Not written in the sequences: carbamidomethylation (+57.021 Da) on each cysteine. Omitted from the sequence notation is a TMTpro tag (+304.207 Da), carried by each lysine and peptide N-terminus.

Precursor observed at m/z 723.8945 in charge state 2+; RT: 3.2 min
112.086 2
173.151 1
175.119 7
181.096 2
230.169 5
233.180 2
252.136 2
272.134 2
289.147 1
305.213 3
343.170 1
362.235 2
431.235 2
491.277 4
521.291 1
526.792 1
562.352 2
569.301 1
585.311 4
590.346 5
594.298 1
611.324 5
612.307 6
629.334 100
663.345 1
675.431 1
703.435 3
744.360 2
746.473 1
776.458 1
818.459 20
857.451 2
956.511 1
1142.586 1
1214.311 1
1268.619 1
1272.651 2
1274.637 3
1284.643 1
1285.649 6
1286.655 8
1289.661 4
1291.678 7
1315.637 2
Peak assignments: y1 175.12; y4 431.24; y6 629.33; y7 744.36; y8 857.45; y9 956.51; b1 362.24; b2 491.28; b3 590.35; b4 703.44; b5 818.46; b10 1272.65; y2-NH3 272.13; y3-NH3 343.17; y6-H2O 611.32; y6-NH3 612.31; a3 562.35; a4 675.43; R-NH3 immonium 112.09; tag ion 305.21
Plausible peptides:
1) GEVLDPTAANR, 0.99
Chemical formula: C55[13C]7H104N16[15N]2O21
Share of listed intensity explained: 75%
Source protein: RUS family member 1 (RUSF1, Q96GQ5)
Residues: 303-313
Neutral mass: 1445.774 Da
Order not shown by the fragments: P6-T7, A8-N10

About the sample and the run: In terms of species, the sample is from Homo sapiens. Recorded for this sample: run type: fraction series; material: spinal cord tissue; extract: high-pH reversed-phase peptide fraction; fraction: 55. Digestion protease: trypsin. Setup: Orbitrap Astral, HCD.